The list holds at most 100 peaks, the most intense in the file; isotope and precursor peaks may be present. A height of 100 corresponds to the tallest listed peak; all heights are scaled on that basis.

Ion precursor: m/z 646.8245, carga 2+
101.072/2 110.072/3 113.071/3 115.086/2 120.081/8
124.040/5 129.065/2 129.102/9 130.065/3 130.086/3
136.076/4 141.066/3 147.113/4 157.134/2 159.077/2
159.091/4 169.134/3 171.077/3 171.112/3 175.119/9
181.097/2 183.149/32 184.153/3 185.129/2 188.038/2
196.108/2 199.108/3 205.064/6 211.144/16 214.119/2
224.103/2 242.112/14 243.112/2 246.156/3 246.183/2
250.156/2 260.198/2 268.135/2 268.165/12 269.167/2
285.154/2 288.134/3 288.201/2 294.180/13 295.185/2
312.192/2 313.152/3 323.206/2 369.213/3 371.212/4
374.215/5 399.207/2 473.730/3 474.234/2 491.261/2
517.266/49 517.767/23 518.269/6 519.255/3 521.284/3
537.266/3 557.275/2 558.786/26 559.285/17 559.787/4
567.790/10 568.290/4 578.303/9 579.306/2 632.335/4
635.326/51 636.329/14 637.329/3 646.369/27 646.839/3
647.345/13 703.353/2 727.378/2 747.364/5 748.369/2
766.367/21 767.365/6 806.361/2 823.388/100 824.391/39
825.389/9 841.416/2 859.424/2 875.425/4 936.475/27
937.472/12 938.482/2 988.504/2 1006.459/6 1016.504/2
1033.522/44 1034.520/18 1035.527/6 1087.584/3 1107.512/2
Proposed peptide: ASTPLGMGGFGAAR
P(correct): 99%
Lower-ranked matches: none
Mods: none | Monoisotopic mass: 1291.6343 Da | Mass error: +0.1 ppm | Matched intensity: 79% | Bonds covered: 11 of 13 | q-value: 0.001 | Measured neutral mass: 1291.634 Da
Fragment ions: 101.07 int(GA-CO); 120.08 imm(F); 129.07 int(GA); 141.07 b2-H2O+; 159.08 b2+; 171.11 int(LG); 175.12 y1+; 181.10 int(TP-H2O); 183.15 int(PL-CO); 184.15 int(PL-CO) M+1; 199.11 int(TP); 211.14 int(PL); 242.11 b3-H2O+; 246.16 y2+; 268.17 int(PLG); 269.17 int(PLG) M+1; 294.18 int(TPL-H2O); 295.19 int(TPL-H2O) M+1; 312.19 int(TPL); 369.21 int(TPLG); 374.22 y4+; 399.21 int(PLGM); 517.27 y11++; 517.77 y11++ M+1; 518.27 y11++ M+2; 521.28 y5+; 558.79 y12-H2O++; 559.29 y12-H2O++ M+1; 559.79 y12-H2O++ M+2; 567.79 y12++; 568.29 y12++ M+1; 578.30 y6+; 579.31 y6+ M+1; 635.33 y7+; 636.33 y7+ M+1; 637.33 y7+ M+2; 766.37 y8+; 767.37 y8+ M+1; 806.36 y9-NH3+; 823.39 y9+; 824.39 y9+ M+1; 825.39 y9+ M+2; 936.48 y10+; 937.47 y10+ M+1; 938.48 y10+ M+2; 1016.50 y11-NH3+; 1033.52 y11+; 1034.52 y11+ M+1; 1035.53 y11+ M+2

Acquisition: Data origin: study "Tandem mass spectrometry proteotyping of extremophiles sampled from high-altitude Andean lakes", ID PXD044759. Protease: trypsin. The peptides were measured on Q Exactive HF.